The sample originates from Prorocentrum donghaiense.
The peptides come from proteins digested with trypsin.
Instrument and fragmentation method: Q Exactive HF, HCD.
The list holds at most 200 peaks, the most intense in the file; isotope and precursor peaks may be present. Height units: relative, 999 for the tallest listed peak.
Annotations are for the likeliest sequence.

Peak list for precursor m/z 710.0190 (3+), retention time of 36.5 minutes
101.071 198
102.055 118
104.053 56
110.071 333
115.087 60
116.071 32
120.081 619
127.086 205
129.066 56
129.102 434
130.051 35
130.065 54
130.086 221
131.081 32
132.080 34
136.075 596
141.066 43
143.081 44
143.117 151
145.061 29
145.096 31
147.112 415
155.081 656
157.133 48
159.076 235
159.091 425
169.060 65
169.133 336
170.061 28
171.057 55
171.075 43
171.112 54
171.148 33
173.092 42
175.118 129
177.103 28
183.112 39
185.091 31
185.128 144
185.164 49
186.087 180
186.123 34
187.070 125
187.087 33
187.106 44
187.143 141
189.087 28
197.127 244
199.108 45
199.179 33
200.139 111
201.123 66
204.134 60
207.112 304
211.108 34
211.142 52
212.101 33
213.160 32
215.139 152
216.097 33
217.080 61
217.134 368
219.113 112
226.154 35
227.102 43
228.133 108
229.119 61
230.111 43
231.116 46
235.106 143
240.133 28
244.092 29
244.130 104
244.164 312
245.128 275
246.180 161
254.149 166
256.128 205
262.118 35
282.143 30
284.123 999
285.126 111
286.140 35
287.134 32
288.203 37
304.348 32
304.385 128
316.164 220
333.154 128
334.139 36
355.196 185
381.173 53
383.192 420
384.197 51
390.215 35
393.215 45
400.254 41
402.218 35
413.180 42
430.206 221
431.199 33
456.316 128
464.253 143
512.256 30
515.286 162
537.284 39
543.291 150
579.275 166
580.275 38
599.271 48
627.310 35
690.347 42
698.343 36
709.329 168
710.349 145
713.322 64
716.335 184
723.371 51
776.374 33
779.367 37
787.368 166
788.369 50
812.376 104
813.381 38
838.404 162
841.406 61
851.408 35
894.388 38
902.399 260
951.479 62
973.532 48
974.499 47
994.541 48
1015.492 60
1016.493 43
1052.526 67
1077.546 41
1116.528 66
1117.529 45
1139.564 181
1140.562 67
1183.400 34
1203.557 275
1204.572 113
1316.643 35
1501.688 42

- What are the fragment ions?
  284.12 is internal PGE; 120.08 is immonium F; 129.10 is y1-H2O; 383.19 is b4; 147.11 is y1; 169.13 is a2; 110.07 is immonium H; 1203.56 is y11; 902.40 is y8; 197.13 is b2; 130.09 is y1-NH3; 430.21 is internal PFAN; 316.16 is internal PFA; 355.20 is a4; 716.34 is y6; 1139.56 is y11-CH4SO; 254.15 is b3; 579.28 is y5; 787.37 is y7; 838.40 is y8-CH4SO; 246.18 is y2; 543.29 is internal PFANL; 464.25 is y4; 333.15 is internal FAN; 102.06 is immonium E; 285.13 is internal PGE 13C; 812.38 is b8; 1140.56 is y11-CH4SO 13C; 1052.53 is y10-CH4SO; 1116.53 is y10; 951.48 is y9-CH4SO; 1015.49 is y9; 104.05 is immonium M; 381.17 is internal PGEP; 384.20 is b4 13C; 723.37 is y7-CH4SO; 788.37 is y7 13C; 1117.53 is y10 13C; 393.22 is y3; 1016.49 is y9 13C; 400.25 is y4-CH4SO; 580.28 is y5 13C; 813.38 is b8 13C; 698.34 is b7; 627.31 is b6; 226.15 is a3; 1316.64 is y12

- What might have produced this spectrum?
  VPGEPFANLSTLDAHDAM[+15.9949]VK (prob. 99%)

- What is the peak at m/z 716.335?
  That peak, m/z 716.335, is y6: the last 6 residues (HDAMVK), charge 1+.

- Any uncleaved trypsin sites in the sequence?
  It has none.

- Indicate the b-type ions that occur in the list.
  b2, b3, b4, b6, b7 and b8.

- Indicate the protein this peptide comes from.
  Uncharacterized protein (PCOR1329_LOCUS16740, A0ABN9R2H8, Prorocentrum cordatum), residues 1721 to 1740 (shared; other genes: 2).